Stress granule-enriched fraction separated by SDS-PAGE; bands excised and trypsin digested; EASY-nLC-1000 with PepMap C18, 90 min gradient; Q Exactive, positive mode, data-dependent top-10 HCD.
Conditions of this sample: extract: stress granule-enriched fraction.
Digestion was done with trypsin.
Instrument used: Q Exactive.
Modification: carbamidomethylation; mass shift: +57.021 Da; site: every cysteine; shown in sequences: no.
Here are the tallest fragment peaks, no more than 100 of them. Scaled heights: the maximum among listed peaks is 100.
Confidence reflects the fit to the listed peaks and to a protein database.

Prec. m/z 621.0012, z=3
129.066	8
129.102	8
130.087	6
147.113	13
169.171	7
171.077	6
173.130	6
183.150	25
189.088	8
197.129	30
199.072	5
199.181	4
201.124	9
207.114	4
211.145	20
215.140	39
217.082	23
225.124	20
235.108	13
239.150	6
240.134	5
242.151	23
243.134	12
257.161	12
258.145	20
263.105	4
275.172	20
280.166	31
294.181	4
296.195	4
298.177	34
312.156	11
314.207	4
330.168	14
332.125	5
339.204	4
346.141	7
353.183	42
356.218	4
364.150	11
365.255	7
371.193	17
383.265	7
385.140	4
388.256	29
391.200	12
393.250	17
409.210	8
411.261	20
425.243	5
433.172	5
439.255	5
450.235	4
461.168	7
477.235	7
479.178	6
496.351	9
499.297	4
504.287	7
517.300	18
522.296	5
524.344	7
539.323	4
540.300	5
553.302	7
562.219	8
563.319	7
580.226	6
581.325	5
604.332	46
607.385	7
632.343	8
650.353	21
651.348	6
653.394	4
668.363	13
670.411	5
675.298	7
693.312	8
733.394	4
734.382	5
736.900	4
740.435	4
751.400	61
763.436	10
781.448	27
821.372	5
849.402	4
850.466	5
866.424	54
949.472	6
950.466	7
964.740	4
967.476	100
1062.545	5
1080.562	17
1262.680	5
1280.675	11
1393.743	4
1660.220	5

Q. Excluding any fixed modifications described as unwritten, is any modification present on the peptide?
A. No modifications to list.

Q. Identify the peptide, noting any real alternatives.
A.
* ELQPLSLITDFSELQK, probability 0.99

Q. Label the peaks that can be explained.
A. 147.113 is y1, 275.172 is y2, 388.256 is y3, 517.300 is y4, 604.332 is y5, 751.400 is y6, 866.424 is y7, 967.476 is y8, 1080.562 is y9, 1280.675 is y11, 540.300 is y14^3, 243.134 is b2, 371.193 is b3, 581.325 is b5, 668.363 is b6, 781.448 is b7, 129.102 is y1-H2O, 130.087 is y1-NH3, 257.161 is y2-H2O, 258.145 is y2-NH3, 733.394 is y6-H2O, 849.402 is y7-NH3, 949.472 is y8-H2O, 1062.545 is y9-H2O, 736.900 is y13-H2O^2, 225.124 is b2-H2O, 353.183 is b3-H2O, 450.235 is b4-H2O, 563.319 is b5-H2O, 650.353 is b6-H2O, 763.436 is b7-H2O, 215.140 is a2, 173.130 is int. LS-CO, 183.150 is int. PL-CO, 189.088 is int. TD-CO, 199.072 is int. TD-H2O, 201.124 is int. LS, 207.114 is int. FS-CO, 211.145 is int. PL, 217.082 is int. TD, 235.108 is int. FS, 242.151 is int. LQ, 263.105 is int. DF, 280.166 is int. PLS-H2O, 296.195 is int. LSL-H2O, 298.177 is int. PLS, 312.156 is int. ITD-H2O, 314.207 is int. LSL, 330.168 is int. ITD, 339.204 is int. LQP, 346.141 is int. TDF-H2O, 364.150 is int. TDF, 411.261 is int. PLSL, 477.235 is int. ITDF, 479.178 is int. DFSE, 524.344 is int. PLSLI